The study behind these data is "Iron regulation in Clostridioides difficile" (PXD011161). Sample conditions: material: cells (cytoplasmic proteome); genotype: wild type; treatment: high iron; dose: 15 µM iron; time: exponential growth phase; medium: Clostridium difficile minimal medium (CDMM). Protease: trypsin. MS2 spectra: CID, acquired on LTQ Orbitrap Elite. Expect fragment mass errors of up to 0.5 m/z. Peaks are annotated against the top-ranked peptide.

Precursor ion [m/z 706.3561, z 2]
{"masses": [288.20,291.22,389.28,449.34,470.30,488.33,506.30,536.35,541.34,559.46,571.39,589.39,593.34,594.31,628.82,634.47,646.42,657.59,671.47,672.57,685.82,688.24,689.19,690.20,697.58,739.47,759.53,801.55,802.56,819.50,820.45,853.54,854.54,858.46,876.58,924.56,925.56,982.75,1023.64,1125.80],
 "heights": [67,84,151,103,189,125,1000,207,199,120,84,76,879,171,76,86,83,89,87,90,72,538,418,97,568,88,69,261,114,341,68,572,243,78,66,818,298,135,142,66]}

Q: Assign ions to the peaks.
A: y7 at 593.34, y10 at 924.56, y9 at 853.54, p-H2O++ at 697.58, b8 at 819.50, y10 M+1 at 925.56, b8-H2O at 801.55, y9 M+1 at 854.54, y6 at 536.35, b6-H2O at 541.34, b5-H2O at 470.30, y7 M+1 at 594.31, b4 at 389.28, y11 at 1023.64, b5 at 488.33, b6 at 559.46, b8-H2O M+1 at 802.56, y5 at 449.34, y3 at 291.22, b9-H2O at 858.46, b8 M+1 at 820.45, b3 at 288.20, b9 at 876.58

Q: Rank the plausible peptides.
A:
- TGETVAFIGSTGSGK	99%

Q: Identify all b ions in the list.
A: b3, b4, b5, b6, b8 and b9.

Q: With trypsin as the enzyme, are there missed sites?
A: The peptide contains none.

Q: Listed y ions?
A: y3, y5, y6, y7, y9, y10 and y11.